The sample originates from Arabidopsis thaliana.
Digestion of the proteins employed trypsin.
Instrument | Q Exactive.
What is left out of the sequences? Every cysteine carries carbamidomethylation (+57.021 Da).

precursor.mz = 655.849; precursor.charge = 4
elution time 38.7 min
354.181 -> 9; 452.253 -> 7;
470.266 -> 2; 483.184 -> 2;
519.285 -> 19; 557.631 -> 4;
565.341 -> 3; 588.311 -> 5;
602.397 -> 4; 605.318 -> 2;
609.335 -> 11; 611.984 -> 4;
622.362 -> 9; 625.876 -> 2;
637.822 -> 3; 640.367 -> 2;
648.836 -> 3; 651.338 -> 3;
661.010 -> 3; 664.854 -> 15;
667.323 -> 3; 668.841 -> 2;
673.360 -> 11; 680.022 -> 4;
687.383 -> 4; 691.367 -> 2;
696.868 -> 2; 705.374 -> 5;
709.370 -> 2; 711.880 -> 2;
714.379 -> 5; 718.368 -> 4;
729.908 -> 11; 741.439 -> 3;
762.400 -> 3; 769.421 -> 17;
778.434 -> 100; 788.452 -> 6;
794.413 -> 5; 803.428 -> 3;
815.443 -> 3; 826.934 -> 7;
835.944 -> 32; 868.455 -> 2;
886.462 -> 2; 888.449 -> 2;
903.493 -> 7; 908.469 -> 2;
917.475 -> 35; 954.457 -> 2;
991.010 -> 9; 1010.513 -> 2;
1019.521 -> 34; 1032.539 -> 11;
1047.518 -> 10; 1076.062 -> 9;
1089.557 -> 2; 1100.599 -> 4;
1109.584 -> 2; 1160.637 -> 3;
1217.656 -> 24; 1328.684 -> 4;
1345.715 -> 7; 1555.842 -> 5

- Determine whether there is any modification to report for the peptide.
  Nope.

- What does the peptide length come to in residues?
  The peptide is 23 residues long.

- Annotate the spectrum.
  602.397 = y5, 788.452 = y7 +AD, 903.493 = y8 +D, 452.253 = y8^2+, 1032.539 = y9 +E, 1160.637 = y10 +K, 1217.656 = y11 +G, 609.335 = y11^2+, 1345.715 = y12 +Q, 673.360 = y12^2+, 729.908 = y13^2+ +L, 1555.842 = y14 +P, 778.434 = y14^2+, 519.285 = y14^3+, 835.944 = y15^2+ +D, 557.631 = y15^3+, 917.475 = y16^2+ +Y, 611.984 = y16^3+, 991.010 = y17^2+ +F, 661.010 = y17^3+, 1019.521 = y18^2+ +G, 680.022 = y18^3+, 1076.062 = y19^2+ +L, 470.266 = b4, 640.367 = b6 +LG, 886.462 = y8-NH3, 1328.684 = y12-NH3, 664.854 = y12-NH3^2+, 826.934 = y15-H2O^2+, 908.469 = y16-H2O^2+, 1010.513 = y18-H2O^2+, 565.341 = b5-H2O, 622.362 = b6-H2O, 769.421 = b7-H2O, 1047.518 = b9-H2O, 651.338 = p-H2O^4+

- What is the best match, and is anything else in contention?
  QIEVLGFYDPLQGKEDADRVSLK, 99%

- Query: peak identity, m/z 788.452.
  m/z 788.452 is due to y7, that is, the last 7 residues (ADRVSLK), charge 1+.

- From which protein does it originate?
  Small ribosomal subunit protein bS16cy (RPS16-1, O65686), residues 33 to 55; the same sequence is also encoded elsewhere (other genes: 1).